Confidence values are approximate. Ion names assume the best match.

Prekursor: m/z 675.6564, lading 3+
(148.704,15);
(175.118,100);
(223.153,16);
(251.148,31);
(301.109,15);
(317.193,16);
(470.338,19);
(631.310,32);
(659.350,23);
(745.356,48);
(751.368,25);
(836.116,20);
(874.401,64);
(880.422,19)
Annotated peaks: y1 +R (175.118) | y3 +AA (317.193) | y6 +GEQ (631.310) | y7 +N (745.356) | y8 +E (874.401) | b2 +LH (251.148) | b7 (751.368) | b8 +E (880.422) | a2 (223.153)
Leading candidate: LHSINGEEASIENGEQAAR (confidence 90%)
Modified residues: none
Molecular formula: C82H133N27O33
Monoisotopic mass: 2023.9559 Da
Precursor mass error: -4.2 ppm
Backbone bonds with an ion: 8 of 18
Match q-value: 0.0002
Species: Nitrospira moscoviensis
Neutral mass: 2023.947 Da

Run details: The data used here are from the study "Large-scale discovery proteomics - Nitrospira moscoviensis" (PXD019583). The biological material was derived from Nitrospira moscoviensis. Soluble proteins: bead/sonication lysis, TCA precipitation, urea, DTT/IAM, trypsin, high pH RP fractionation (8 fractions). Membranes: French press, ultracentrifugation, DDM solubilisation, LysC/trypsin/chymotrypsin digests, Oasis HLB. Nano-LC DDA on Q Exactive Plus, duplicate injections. Experimental condition: run type: fraction series; strain: M-1; genome: NZ_CP011801.1; material: cells; medium: NOB mineral salts medium with nitrite; setting: membrane bioreactor, steady state; extract: soluble protein fraction, high pH reversed-phase fractionated; fraction: high pH fraction 2. Protease used: trypsin.